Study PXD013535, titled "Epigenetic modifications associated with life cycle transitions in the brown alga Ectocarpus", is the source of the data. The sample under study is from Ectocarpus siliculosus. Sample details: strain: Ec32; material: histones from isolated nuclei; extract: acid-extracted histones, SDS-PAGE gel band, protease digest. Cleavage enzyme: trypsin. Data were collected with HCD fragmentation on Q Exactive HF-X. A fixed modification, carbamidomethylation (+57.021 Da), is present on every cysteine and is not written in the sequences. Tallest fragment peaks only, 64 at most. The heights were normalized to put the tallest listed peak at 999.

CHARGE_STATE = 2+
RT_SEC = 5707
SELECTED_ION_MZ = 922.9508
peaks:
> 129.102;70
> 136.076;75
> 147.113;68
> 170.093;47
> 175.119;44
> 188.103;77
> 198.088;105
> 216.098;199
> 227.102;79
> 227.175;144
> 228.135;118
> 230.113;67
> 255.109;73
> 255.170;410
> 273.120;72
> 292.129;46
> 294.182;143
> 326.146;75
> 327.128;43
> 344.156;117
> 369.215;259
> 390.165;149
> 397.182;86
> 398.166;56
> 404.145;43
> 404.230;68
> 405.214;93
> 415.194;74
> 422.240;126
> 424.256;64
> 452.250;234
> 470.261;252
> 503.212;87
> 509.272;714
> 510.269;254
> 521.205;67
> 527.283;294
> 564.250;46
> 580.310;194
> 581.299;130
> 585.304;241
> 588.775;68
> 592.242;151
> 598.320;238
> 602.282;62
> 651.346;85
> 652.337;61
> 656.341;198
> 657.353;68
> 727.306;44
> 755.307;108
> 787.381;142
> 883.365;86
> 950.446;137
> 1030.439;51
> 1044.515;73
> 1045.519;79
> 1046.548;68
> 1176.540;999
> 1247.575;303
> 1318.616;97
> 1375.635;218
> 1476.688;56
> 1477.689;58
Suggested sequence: [+27.9949]-LINTGAAPEYMAYQFK
Certainty: likely, 65%
Peak identities:
mz,ion
147.113,y(1)+ +K
294.182,y(2)+ +F
422.240,y(3)+ +Q
585.304,y(4)+ +Y
656.341,y(5)+ +A
787.381,y(6)+ +M
950.446,y(7)+ +Y
1176.540,y(9)+ +PE
588.775,y(9)++
1247.575,y(10)+ +A
1318.616,y(11)+ +A
1375.635,y(12)+ +G
1476.688,y(13)+ +T
255.170,b(2)+ +[+27.9949]-LI
369.215,b(3)+ +N
470.261,b(4)+ +T
527.283,b(5)+ +G
598.320,b(6)+ +A
129.102,y(1)-H2O+
404.230,y(3)-H2O+
405.214,y(3)-NH3+
452.250,b(4)-H2O+
509.272,b(5)-H2O+
580.310,b(6)-H2O+
581.299,b(6)-NH3+
651.346,b(7)-H2O+
652.337,b(7)-NH3+
227.175,a(2)+
188.103,int(NT-CO)
198.088,int(NT-H2O)
216.098,int(NT)
227.102,int(PE)
228.135,int(IN)
230.113,int(TGA)
255.109,int(NTG-H2O)
273.120,int(NTG)
292.129,int(YQ)
344.156,int(NTGA)
390.165,int(PEY)
521.205,int(PEYM)
592.242,int(PEYMA)
755.307,int(PEYMAY)
136.076,imm. Y
1477.689,y(13)+ isotope